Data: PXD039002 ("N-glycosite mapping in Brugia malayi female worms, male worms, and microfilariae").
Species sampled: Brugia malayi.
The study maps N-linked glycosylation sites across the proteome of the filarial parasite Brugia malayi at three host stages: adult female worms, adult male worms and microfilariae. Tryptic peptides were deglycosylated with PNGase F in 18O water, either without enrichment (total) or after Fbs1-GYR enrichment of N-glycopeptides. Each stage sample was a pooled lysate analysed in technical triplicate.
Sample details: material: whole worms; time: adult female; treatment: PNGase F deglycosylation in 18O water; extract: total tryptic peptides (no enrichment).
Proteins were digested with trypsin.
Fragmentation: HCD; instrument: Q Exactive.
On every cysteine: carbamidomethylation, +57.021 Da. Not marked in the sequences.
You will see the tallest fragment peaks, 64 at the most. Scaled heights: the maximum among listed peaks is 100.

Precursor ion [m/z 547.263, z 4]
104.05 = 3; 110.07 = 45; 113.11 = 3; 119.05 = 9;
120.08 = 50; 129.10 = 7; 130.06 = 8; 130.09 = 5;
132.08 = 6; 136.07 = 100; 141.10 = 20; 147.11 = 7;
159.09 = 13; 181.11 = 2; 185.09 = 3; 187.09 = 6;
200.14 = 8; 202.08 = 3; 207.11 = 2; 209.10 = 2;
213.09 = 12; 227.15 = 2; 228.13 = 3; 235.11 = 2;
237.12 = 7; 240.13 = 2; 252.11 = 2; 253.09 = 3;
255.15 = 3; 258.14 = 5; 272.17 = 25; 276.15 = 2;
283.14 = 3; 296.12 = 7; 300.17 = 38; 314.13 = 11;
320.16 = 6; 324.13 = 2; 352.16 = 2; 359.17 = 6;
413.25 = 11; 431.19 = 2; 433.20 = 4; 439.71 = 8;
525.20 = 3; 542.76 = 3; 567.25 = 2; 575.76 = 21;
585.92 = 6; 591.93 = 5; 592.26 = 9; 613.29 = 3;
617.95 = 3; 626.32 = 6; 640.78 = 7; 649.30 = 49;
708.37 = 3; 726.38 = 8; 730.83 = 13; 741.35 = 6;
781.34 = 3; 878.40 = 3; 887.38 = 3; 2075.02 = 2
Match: IWIPDTYFSNAHDVNHEK (confidence 99%)
Mods: none; Monoisotopic mass: 2185.0229 Da; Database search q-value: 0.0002; Protein's organism: Brugia malayi
Explained peaks: 136.07 (imm(Y)), 120.08 (imm(F)), 649.30 (y11(2+)), 110.07 (imm(H)), 300.17 (b2), 272.17 (a2), 575.76 (y10(2+)), 159.09 (imm(W)), 730.83 (y12(2+)), 213.09 (internal-PD), 413.25 (b3), 314.13 (internal-PDT), 592.26 (y15(3+) isotope), 439.71 (y7(2+)), 726.38 (b6), 296.12 (internal-PDT-18), 129.10 (y1-18), 147.11 (y1), 640.78 (y11-17(2+)), 741.35 (y6), 626.32 (y5), 591.93 (y15(3+)), 130.09 (y1-17), 258.14 (y2-18), 433.20 (y11(3+)), 887.38 (y15(2+)), 878.40 (y7), 202.08 (internal-SN), 781.34 (y13(2+)), 708.37 (b6-18), 185.09 (internal-PD-28), 542.76 (prec-18(4+)), 253.09 (internal-HD), 431.19 (y7-17(2+)), 352.16 (internal-HDV), 209.10 (internal-AH), 207.11 (y3(2+)), 567.25 (y10-17(2+)), 181.11 (internal-AH-28), 324.13 (internal-AHD), 276.15 (y2), 252.11 (internal-NH), 235.11 (internal-FS)